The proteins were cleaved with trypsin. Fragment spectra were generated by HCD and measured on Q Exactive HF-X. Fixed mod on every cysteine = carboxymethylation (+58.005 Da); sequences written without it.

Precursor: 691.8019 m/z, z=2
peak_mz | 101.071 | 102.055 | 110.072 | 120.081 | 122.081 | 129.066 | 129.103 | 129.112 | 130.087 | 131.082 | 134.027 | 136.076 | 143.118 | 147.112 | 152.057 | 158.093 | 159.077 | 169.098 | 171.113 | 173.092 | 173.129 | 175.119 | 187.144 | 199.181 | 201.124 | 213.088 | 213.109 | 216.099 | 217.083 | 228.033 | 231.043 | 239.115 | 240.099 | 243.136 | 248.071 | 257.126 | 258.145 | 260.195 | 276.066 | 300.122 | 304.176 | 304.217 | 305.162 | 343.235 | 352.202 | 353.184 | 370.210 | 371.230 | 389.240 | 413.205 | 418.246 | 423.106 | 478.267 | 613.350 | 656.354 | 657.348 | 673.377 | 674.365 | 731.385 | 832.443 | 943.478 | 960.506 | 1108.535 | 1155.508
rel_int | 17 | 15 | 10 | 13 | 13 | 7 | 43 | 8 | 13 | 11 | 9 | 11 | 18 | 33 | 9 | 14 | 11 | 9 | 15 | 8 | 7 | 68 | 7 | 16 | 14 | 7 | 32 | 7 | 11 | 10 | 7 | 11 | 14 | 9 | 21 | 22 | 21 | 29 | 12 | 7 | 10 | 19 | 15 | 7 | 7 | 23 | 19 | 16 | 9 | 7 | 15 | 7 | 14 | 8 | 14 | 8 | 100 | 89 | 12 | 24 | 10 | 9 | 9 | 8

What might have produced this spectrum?
NCM(+15.99)QTDNLELK
Conf.: 99%

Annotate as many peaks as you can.
* 101.071 = imm Q
* 102.055 = imm E
* 129.103 = y1-H2O
* 130.087 = y1-NH3
* 147.112 = y1
* 248.071 = a2
* 260.195 = y2
* 276.066 = b2
* 371.230 = y3-H2O
* 389.240 = y3
* 423.106 = b3
* 731.385 = y6
* 832.443 = y7
* 943.478 = y8-NH3
* 960.506 = y8